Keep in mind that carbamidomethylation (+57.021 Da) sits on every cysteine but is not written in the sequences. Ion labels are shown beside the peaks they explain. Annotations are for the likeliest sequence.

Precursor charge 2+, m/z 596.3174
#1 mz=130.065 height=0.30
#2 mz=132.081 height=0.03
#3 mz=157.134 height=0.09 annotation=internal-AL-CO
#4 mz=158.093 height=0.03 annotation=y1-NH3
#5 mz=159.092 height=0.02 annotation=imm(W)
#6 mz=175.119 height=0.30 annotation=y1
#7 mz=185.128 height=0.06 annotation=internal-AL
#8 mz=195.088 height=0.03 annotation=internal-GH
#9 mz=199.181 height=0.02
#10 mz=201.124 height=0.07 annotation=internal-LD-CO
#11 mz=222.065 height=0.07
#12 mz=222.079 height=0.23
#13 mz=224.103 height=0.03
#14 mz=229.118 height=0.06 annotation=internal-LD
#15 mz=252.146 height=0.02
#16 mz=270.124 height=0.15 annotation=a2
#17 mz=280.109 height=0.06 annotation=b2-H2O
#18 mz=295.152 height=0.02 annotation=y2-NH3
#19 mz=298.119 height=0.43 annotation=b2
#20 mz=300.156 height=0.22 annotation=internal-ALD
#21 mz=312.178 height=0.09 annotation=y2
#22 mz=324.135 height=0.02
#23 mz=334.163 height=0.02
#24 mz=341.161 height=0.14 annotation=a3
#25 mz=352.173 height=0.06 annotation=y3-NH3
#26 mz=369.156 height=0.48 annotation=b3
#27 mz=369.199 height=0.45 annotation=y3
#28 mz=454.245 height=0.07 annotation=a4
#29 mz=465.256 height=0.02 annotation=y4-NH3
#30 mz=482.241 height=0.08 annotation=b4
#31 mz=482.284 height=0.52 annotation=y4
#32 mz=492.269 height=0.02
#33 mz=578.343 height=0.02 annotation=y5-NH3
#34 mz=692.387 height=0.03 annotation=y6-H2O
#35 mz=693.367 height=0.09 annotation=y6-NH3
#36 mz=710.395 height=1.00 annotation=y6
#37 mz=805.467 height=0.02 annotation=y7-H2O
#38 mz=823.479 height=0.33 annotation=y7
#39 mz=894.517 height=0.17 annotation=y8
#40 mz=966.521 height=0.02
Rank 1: (-17.03)-QWALDILGHR
Confidence: high
Calculated mass: 1190.6196 Da | Error: +0.5 ppm | Bond coverage: 7 of 9 | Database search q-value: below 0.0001 | Measured neutral mass: 1190.620 Da

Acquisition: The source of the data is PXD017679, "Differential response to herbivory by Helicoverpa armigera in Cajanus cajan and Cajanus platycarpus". Sample from Cajanus cajan. Experimental condition: material: leaf. Cleaved with trypsin. Spectrometer: Q Exactive HF.